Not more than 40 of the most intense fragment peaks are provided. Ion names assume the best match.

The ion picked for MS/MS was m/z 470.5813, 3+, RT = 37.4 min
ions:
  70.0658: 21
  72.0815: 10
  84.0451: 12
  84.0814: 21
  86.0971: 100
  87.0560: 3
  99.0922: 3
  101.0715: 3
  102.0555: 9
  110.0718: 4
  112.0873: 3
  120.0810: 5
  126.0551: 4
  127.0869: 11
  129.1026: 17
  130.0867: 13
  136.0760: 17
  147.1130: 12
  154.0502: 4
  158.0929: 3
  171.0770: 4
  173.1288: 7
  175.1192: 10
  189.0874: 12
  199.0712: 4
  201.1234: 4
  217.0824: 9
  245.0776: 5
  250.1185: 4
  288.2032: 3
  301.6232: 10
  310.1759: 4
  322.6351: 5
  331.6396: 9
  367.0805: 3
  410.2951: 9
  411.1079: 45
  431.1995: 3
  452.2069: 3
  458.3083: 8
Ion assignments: 147.1130 [y1], 310.1759 [y2], 201.1234 [b2], 129.1026 [y1-H2O], 130.0867 [y1-NH3], 173.1288 [a2], 72.0815 [immonium V], 84.0451 [immonium E-H2O], 84.0814 [immonium K-NH3], 86.0971 [immonium L/I], 102.0555 [immonium E], 112.0873 [immonium R-NH3], 136.0760 [immonium Y]
Interpretation: LSEDEAIRVSYK (prob. 90%)
Molecular formula: C61H100N16O22; Explained intensity: 52%; Backbone bonds with an ion: 3 of 11; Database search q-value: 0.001; Protein: SEED MATURATION PROTEIN 1 (SMP1, Q9LE44); Species: Arabidopsis thaliana; Neutral mass: 1408.722 Da; Order not fixed by the main ion series: L1-S2, E3-S10

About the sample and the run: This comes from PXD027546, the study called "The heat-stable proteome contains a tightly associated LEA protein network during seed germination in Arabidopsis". Sample: Arabidopsis thaliana. Sample conditions: strain: Col-0; genotype: wild type; extract: heat-stable protein fraction. The digest was prepared with trypsin. Acquisition details: instrument Q Exactive HF, fragmentation HCD.